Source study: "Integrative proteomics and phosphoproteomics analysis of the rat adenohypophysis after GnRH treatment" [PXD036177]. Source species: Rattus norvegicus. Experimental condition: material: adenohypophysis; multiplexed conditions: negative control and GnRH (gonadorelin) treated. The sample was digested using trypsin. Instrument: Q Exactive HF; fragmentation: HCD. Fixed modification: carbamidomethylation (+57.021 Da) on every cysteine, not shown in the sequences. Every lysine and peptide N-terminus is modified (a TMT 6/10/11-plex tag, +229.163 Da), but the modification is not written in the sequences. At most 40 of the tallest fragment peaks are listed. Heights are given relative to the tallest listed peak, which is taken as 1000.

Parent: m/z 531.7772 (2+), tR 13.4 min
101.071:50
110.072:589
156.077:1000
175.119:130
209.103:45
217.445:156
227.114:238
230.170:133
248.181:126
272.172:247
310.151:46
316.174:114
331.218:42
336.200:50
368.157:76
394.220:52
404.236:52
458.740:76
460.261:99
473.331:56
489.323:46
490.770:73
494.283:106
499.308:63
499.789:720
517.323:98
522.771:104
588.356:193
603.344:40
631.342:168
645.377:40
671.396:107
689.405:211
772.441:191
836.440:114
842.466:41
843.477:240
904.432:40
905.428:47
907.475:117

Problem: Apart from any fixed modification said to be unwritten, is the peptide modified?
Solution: Yes. To be listed: oxidation on M6.

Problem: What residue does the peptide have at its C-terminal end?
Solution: Residue: histidine (H).

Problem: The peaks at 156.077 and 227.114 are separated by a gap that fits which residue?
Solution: Subtraction gives 71.037, which matches the residue mass of alanine (A) (71.037).

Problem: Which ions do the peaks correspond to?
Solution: [(156.077, "y1+"), (110.072, "immonium H"), (843.477, "b7-CH4SO+"), (227.114, "y2+"), (689.405, "b5+"), (588.356, "b4+"), (772.441, "b6-CH4SO+"), (230.170, "whole tag"), (907.475, "b7+"), (836.440, "b6+"), (671.396, "b5-H2O+"), (522.771, "prec-H2O++"), (517.323, "b3+"), (499.308, "b3-H2O+"), (404.236, "b2+"), (489.323, "a3+"), (310.151, "y3-CH4SO+"), (209.103, "y2-H2O+")]

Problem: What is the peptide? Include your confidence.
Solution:
  SSLATM(ox)AH - 99%

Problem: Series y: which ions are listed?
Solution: y1 and y2.

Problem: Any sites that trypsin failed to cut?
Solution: No, none.

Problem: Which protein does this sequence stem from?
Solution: 2-oxoglutarate dehydrogenase complex component E1 (Ogdh, Q5XI78), residues 102 to 109.